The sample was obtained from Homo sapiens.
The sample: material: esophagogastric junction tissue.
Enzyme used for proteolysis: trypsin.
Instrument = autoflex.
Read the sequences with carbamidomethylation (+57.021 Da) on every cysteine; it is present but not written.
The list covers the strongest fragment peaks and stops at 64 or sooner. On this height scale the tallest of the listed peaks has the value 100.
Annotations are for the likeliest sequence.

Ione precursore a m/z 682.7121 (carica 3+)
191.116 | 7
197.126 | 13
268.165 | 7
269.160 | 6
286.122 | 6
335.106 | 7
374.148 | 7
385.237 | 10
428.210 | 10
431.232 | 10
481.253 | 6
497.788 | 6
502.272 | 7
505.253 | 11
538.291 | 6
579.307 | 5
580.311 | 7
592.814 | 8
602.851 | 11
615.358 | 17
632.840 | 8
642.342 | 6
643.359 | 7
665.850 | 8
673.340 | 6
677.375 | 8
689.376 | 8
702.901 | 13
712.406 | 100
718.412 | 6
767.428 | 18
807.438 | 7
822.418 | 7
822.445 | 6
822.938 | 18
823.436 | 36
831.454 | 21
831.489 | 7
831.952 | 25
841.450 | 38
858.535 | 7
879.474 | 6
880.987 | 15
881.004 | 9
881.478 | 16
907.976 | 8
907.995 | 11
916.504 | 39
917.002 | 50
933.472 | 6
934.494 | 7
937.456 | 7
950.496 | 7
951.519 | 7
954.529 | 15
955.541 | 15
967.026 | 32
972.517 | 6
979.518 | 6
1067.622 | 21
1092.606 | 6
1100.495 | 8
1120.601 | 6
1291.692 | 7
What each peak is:
* 431.232 = y4
* 502.272 = y5
* 615.358 = y6
* 712.406 = y7
* 841.450 = y8
* 954.529 = y9
* 1067.622 = y10
* 602.851 = y11^2+
* 1291.692 = y12
* 702.901 = y13^2+
* 767.428 = y14^2+
* 831.454 = y15^2+
* 880.987 = y16^2+
* 916.504 = y17^2+
* 967.026 = y18^2+
* 385.237 = b4
* 642.342 = b6
* 979.518 = b9
* 1092.606 = b10
* 823.436 = y8-H2O
* 822.445 = y15-H2O^2+
* 822.938 = y15-NH3^2+
* 907.995 = y17-NH3^2+
* 197.126 = b2-H2O
* 268.165 = b3-H2O
* 481.253 = b9-H2O^2+
* 538.291 = b10-NH3^2+
* 951.519 = a9
* 428.210 = internal AVQE
* 831.952 = y15^2+ isotope
* 917.002 = y17^2+ isotope
Top hit: LTAVQEISHLIEPLANAAR
Estimated confidence: 99%
Mods: none | Formula: C90H152N26O28 | Theoretical neutral mass: 2045.1269 Da | Share of listed intensity explained: 70% | Backbone bonds with an ion: 15 of 18 | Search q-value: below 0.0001 | Species: Homo sapiens | Observed mass: 2045.114 Da | Peptide ends: one end was not made by the enzyme | Residues the ladder does not order: N16-R19